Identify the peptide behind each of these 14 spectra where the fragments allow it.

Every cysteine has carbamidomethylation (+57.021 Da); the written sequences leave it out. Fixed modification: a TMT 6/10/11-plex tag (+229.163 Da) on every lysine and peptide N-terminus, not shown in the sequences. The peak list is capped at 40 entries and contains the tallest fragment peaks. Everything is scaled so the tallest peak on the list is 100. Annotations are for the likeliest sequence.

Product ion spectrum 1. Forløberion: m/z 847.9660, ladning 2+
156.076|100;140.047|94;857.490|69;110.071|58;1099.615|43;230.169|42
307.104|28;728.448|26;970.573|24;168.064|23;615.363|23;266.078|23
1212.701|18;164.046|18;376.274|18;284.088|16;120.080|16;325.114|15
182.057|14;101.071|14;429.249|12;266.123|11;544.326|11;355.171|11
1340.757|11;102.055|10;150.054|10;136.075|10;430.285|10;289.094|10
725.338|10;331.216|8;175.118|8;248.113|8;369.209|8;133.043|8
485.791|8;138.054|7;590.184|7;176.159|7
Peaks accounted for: {"156.076": "y(1)", "857.490": "b(6)", "110.071": "H immonium", "1099.615": "b(8)", "230.169": "cleaved tag", "728.448": "b(5)", "970.573": "b(7)", "615.363": "b(4)", "1212.701": "b(9)", "101.071": "Q immonium", "266.123": "y(2)-H2O", "544.326": "b(3)", "355.171": "y(3)", "1340.757": "b(10)", "102.055": "E immonium", "430.285": "b(2)", "331.216": "b(1)"}
What it could be:
#1 TVNALEIELQAQH | confident

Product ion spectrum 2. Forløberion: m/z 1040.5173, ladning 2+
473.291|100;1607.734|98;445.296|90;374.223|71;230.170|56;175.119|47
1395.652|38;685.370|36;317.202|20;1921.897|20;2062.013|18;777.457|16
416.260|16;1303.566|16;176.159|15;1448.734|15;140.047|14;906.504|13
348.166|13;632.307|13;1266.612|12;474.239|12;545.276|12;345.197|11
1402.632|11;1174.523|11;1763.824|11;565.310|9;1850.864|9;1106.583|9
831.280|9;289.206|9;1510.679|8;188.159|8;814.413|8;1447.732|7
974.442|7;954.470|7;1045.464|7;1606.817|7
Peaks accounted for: {"230.170": "cleaved tag", "175.119": "y(1)", "317.202": "a(1)", "416.260": "y(4)", "632.307": "b(4)", "474.239": "b(2)", "545.276": "b(3)", "345.197": "b(1)", "1763.824": "b(15)"}
What it could be:
#1 DEASPYAAMLAAQ[Deamidated]DVAAR | tentative
#2 DEASPYAAMLAAQDVAAR via the M+1 peak | doubtful
Either deamidation, or the instrument picked a heavier isotope.

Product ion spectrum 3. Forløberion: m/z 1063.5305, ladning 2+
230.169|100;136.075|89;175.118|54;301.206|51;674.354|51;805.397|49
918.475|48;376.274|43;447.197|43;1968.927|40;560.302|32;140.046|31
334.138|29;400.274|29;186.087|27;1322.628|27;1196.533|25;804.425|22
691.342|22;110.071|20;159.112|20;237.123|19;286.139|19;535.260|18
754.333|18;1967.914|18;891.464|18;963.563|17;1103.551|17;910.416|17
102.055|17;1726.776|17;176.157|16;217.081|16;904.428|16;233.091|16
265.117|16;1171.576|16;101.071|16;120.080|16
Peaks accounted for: {"230.169": "cleaved tag", "175.118": "y(1)", "301.206": "b(1)", "447.197": "y(3)-NH3", "560.302": "b(3)", "400.274": "b(2)", "1322.628": "y(12)", "804.425": "b(5)", "691.342": "b(4)", "535.260": "y(4)", "891.464": "b(6)", "1103.551": "y(10)-H2O", "102.055": "E immonium", "1726.776": "y(15)", "904.428": "y(16)-H2O++"}
What it could be:
#1 AVCMLSNTTAIAEAW[Dioxidation]AR | fairly confident

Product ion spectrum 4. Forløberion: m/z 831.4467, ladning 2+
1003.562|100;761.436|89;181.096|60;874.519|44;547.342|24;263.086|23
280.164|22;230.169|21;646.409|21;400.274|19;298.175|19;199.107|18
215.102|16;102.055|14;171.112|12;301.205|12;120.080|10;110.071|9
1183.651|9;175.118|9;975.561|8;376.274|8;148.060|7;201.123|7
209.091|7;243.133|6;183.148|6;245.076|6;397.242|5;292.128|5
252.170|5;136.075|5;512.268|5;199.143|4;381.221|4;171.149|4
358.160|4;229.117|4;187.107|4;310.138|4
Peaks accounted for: {"1003.562": "b(7)", "761.436": "b(5)", "181.096": "int(PT-H2O)", "874.519": "b(6)", "547.342": "b(3)", "263.086": "y(2)", "280.164": "int(PTV-H2O)", "230.169": "cleaved tag", "646.409": "b(4)", "400.274": "b(2)", "298.175": "int(PTV)", "199.107": "int(PT)", "215.102": "int(VD)", "102.055": "E immonium", "171.112": "int(PT-CO)", "301.205": "b(1)", "120.080": "F immonium", "1183.651": "b(9)-H2O", "975.561": "a(7)", "148.060": "y(1)", "201.123": "int(TV)", "243.133": "int(LE)", "245.076": "y(2)-H2O", "397.242": "int(PTVV)", "512.268": "int(PTVVD)", "199.143": "int(VV)", "171.149": "int(VV-CO)", "358.160": "int(DLE)", "229.117": "int(DL)", "187.107": "int(VD-CO)"}
What it could be:
#1 AVFVDLEPTVVDE | confident

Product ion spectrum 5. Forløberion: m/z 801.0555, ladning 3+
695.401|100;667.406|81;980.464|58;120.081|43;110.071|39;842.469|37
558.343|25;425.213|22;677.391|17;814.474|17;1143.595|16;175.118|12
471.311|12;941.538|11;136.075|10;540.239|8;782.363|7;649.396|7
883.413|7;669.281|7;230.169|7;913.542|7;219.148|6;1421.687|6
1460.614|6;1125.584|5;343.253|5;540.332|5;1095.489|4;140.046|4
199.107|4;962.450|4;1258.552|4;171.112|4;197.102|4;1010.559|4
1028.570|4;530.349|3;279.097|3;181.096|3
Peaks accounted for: {"695.401": "b(4)", "667.406": "a(4)", "980.464": "y(8)", "120.081": "F immonium", "110.071": "H immonium", "842.469": "b(5)", "558.343": "b(3)", "425.213": "y(3)", "677.391": "b(4)-H2O", "814.474": "a(5)", "1143.595": "b(8)", "175.118": "y(1)", "471.311": "b(2)", "941.538": "b(6)", "136.075": "Y immonium", "540.239": "y(4)", "782.363": "y(6)", "883.413": "y(7)", "669.281": "y(5)", "230.169": "cleaved tag", "913.542": "a(6)", "1421.687": "b(10)", "1460.614": "y(12)", "1125.584": "b(8)-H2O", "343.253": "b(1)", "540.332": "b(3)-H2O", "1095.489": "y(9)", "199.107": "int(PT)", "962.450": "y(8)-H2O", "1258.552": "y(10)", "171.112": "int(PT-CO)", "1010.559": "b(7)-H2O", "1028.570": "b(7)", "530.349": "a(3)", "279.097": "int(DY)", "181.096": "int(PT-H2O)"}
What it could be:
#1 IQSHFVSDYDPTIEDSYR | confident

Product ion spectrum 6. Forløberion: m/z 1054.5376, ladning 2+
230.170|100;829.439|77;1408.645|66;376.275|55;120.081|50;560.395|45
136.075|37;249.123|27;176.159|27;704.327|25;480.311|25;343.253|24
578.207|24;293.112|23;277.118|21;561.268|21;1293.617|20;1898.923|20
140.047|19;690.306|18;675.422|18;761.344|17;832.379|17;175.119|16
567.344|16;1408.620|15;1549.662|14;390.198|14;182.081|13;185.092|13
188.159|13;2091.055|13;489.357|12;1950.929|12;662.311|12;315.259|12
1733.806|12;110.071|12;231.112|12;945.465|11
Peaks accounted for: {"230.170": "cleaved tag", "376.275": "y(1)", "560.395": "y(3)", "561.268": "b(3)", "690.306": "b(4)", "675.422": "y(4)", "761.344": "b(5)", "832.379": "b(6)", "390.198": "b(1)", "489.357": "y(2)", "662.311": "a(4)", "945.465": "b(7)"}
What it could be:
#1 CGNQ[Deamidated]AAIMELDDALK | fairly confident

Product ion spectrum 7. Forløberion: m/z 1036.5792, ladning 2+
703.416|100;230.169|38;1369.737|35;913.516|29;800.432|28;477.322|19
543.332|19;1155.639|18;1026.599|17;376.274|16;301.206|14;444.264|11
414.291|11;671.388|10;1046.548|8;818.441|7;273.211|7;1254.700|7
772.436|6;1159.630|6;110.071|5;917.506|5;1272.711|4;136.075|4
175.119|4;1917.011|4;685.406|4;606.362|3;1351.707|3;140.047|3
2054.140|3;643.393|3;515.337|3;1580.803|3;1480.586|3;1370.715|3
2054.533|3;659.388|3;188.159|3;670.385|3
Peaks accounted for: {"703.416": "y(4)", "230.169": "cleaved tag", "1369.737": "b(10)", "913.516": "b(6)", "800.432": "b(5)", "477.322": "y(2)", "543.332": "b(3)", "1155.639": "b(8)", "1026.599": "b(7)", "376.274": "y(1)", "301.206": "b(1)", "414.291": "b(2)", "671.388": "b(4)", "1046.548": "y(7)", "818.441": "y(5)", "273.211": "a(1)", "1254.700": "b(9)", "772.436": "a(5)", "1159.630": "y(8)", "917.506": "y(6)", "1272.711": "y(9)", "685.406": "y(4)-H2O", "606.362": "y(3)", "643.393": "a(4)", "515.337": "a(3)"}
What it could be:
#1 ALEQELIEVDPETK | confident

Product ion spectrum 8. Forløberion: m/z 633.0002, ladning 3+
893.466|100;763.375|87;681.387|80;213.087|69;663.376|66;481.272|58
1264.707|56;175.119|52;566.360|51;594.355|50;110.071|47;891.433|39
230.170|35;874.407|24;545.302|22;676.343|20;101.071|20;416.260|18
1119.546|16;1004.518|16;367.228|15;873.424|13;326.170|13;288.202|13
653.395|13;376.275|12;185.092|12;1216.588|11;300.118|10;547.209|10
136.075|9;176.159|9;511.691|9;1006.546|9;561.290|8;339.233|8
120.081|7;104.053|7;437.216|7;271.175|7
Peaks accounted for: {"893.466": "b(7)", "763.375": "y(6)", "681.387": "b(5)", "213.087": "int(PD)", "663.376": "b(5)-H2O", "481.272": "b(3)", "175.119": "y(1)", "566.360": "a(4)", "594.355": "b(4)", "110.071": "H immonium", "891.433": "y(7)", "230.170": "cleaved tag", "874.407": "y(7)-NH3", "545.302": "y(4)", "676.343": "y(5)", "101.071": "Q immonium", "416.260": "y(3)", "1119.546": "y(9)", "1004.518": "y(8)", "367.228": "b(1)", "873.424": "y(7)-H2O", "326.170": "int(PDL)", "288.202": "y(2)", "653.395": "a(5)", "185.092": "int(SP)", "1216.588": "y(10)", "300.118": "int(SPD)", "1006.546": "b(8)", "339.233": "a(1)", "104.053": "M immonium", "437.216": "y(7)-H2O++", "271.175": "y(2)-NH3"}
What it could be:
#1 HGGLSPDLQSMEQIR | confident

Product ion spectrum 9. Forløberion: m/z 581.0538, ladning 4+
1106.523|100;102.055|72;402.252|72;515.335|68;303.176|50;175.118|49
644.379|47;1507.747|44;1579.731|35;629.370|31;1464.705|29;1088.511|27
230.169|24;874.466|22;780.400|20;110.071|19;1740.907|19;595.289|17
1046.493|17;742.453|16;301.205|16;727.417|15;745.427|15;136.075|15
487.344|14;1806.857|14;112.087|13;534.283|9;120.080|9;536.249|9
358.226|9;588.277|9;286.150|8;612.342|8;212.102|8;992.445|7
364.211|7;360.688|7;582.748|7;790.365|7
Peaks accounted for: {"1106.523": "y(10)", "102.055": "E immonium", "402.252": "b(2)", "515.335": "b(3)", "303.176": "y(3)", "175.118": "y(1)", "644.379": "b(4)", "1579.731": "b(12)", "629.370": "y(6)", "1088.511": "y(10)-H2O", "230.169": "cleaved tag", "874.466": "b(6)", "742.453": "y(7)", "301.205": "b(1)", "727.417": "b(5)-H2O", "745.427": "b(5)", "487.344": "a(3)", "1806.857": "b(14)", "112.087": "R-NH3 immonium", "286.150": "y(3)-NH3", "612.342": "y(6)-NH3", "212.102": "int(PN)", "992.445": "y(9)-NH3"}
What it could be:
#1 ATIETEIIDPNDLNLVGAR with a potassium ion in place of a proton (+37.956 Da) (unlocalised) | fairly confident

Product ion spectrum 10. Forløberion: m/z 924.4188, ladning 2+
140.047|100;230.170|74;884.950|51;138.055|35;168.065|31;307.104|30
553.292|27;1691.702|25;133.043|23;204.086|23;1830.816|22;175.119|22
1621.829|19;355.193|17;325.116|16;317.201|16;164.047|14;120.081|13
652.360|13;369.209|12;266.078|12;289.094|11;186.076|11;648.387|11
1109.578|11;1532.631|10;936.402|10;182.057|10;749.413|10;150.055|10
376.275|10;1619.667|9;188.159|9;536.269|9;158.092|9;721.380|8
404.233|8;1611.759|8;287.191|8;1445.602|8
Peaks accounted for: {"230.170": "cleaved tag", "133.043": "C(cam) immonium", "175.119": "y(1)", "317.201": "b(1)", "120.081": "F immonium", "936.402": "b(9)", "536.269": "a(3)", "158.092": "y(1)-NH3", "404.233": "b(2)"}
What it could be:
#1 SSCGGGGGSFGAGGGFGSR | tentative

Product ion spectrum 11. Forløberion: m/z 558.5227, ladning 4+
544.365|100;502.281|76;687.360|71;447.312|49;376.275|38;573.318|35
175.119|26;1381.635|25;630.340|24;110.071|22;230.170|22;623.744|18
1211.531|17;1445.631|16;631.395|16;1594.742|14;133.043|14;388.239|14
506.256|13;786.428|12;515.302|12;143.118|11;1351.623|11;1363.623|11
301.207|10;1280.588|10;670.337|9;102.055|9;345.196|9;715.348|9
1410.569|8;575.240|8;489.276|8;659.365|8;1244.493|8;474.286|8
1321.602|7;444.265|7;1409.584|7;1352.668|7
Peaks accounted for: {"502.281": "b(3)", "687.360": "b(6)", "573.318": "b(4)", "175.119": "y(1)", "1381.635": "y(13)-CH4SO", "630.340": "b(5)", "230.170": "cleaved tag", "1445.631": "y(13)", "388.239": "b(2)", "786.428": "b(7)", "301.207": "b(1)", "670.337": "b(6)-NH3", "489.276": "y(4)", "659.365": "a(6)", "474.286": "a(3)"}
What it could be:
#1 ASNAGGVAVSGLEM[Oxidation]SQNSLR and a potassium ion in place of a proton (+37.956 Da), position not fixed by the fragments | tentative

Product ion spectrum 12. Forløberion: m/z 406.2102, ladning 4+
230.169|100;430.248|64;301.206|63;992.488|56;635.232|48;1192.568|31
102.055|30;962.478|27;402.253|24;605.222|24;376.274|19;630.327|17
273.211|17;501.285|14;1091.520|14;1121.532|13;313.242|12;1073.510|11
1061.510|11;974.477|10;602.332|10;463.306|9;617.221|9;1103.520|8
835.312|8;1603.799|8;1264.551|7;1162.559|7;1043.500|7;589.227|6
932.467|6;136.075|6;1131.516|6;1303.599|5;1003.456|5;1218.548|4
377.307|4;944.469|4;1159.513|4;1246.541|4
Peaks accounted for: none made
What it could be: none found

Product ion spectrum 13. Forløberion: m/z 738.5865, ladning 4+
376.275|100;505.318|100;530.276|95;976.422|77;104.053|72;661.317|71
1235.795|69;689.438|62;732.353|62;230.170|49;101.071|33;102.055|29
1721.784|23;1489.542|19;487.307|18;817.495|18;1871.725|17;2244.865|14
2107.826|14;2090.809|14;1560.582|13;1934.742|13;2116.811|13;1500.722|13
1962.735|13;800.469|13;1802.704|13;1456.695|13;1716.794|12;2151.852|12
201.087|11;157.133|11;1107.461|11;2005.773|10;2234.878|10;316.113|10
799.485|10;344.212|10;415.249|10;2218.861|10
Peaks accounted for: {"376.275": "y(1)", "505.318": "y(2)", "530.276": "b(3)", "976.422": "b(7)", "104.053": "M immonium", "661.317": "b(4)", "689.438": "y(4)", "732.353": "b(5)", "230.170": "cleaved tag", "101.071": "Q immonium", "102.055": "E immonium", "1489.542": "b(11)", "487.307": "y(2)-H2O", "817.495": "y(5)", "2244.865": "b(18)-H2O", "1560.582": "b(12)", "1934.742": "a(15)", "2116.811": "b(17)-H2O", "1962.735": "b(15)", "800.469": "y(5)-NH3", "1802.704": "b(14)", "1716.794": "y(13)", "201.087": "int(AE)", "1107.461": "b(8)", "316.113": "int(AED)", "799.485": "y(5)-H2O", "344.212": "b(1)", "415.249": "b(2)"}
What it could be:
#1 NADMAEDMQTDAIECATQALEK + a potassium ion in place of a proton (+37.956 Da) (site open) | fairly confident

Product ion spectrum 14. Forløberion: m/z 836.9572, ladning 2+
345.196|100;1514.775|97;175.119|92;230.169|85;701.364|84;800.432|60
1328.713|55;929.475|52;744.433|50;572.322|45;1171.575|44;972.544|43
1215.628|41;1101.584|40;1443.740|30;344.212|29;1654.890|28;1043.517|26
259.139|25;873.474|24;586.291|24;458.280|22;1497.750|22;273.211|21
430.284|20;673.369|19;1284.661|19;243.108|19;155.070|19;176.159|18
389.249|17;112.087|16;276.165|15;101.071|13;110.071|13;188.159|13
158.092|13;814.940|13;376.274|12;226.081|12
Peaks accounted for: {"345.196": "b(1)", "175.119": "y(1)", "230.169": "cleaved tag", "701.364": "b(4)", "800.432": "b(5)", "1328.713": "y(11)", "929.475": "b(6)", "744.433": "y(6)", "572.322": "b(3)", "1171.575": "b(8)", "972.544": "y(8)", "1215.628": "y(10)", "1101.584": "y(9)", "1043.517": "b(7)", "259.139": "y(2)-NH3", "873.474": "y(7)", "458.280": "b(2)", "430.284": "a(2)", "673.369": "a(4)", "1284.661": "b(9)", "243.108": "int(NQ)", "389.249": "y(3)", "112.087": "R-NH3 immonium", "276.165": "y(2)", "101.071": "Q immonium", "158.092": "y(1)-NH3"}
What it could be:
#1 N[Deamidated]INEVENQILTR | confident

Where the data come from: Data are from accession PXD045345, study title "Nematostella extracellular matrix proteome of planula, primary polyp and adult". Organism(s): Nematostella vectensis. enzyme=trypsin. Source instrument: Q Exactive.